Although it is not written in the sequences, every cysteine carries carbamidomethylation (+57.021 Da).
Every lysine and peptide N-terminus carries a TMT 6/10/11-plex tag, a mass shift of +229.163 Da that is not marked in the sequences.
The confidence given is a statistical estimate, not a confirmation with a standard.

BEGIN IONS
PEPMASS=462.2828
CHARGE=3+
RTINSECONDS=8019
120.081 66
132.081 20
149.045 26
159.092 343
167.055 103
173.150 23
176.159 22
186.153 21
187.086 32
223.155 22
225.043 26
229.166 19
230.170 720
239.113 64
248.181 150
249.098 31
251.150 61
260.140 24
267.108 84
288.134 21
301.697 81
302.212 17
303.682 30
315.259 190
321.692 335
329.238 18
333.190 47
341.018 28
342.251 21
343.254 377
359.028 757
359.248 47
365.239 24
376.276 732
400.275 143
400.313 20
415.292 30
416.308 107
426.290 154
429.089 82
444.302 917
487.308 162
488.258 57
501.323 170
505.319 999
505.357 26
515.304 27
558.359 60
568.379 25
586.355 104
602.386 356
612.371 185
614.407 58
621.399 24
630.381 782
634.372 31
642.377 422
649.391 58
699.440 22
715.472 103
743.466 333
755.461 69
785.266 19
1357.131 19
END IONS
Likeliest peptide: LTWLHEK, probability 99%
Modified residues: only the fixed ones
Elemental formula: C60[13C]8H107N13[15N]2O15
Matched intensity: 75%
Bonds covered: 6 of 6
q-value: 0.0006
Source protein: Interferon-induced protein 44 (IFI44, Q8TCB0)
Position in protein: 7-13
Protein's organism: Homo sapiens
Neutral mass: 1383.827 Da
Order taken from the database: none
Identified fragments: [(159.092, "imm(W)"), (223.155, "internal LH-CO"), (230.170, "intact tag"), (239.113, "internal HE-CO"), (249.098, "internal HE-H2O"), (251.150, "internal LH"), (260.140, "internal TW-CO"), (267.108, "internal HE"), (288.134, "internal TW"), (315.259, "a1"), (321.692, "y3++"), (343.254, "b1"), (359.248, "y1-NH3"), (376.276, "y1"), (416.308, "a2"), (426.290, "b2-H2O"), (444.302, "b2"), (487.308, "y2-H2O"), (505.319, "y2"), (602.386, "a3"), (612.371, "b3-H2O"), (630.381, "b3"), (642.377, "y3"), (715.472, "a4"), (743.466, "b4"), (755.461, "y4")]

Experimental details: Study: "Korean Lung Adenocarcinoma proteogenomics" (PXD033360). Source species: Homo sapiens. Peptides were produced with trypsin as the protease. The instrument was Q Exactive, and the fragmentation method was HCD.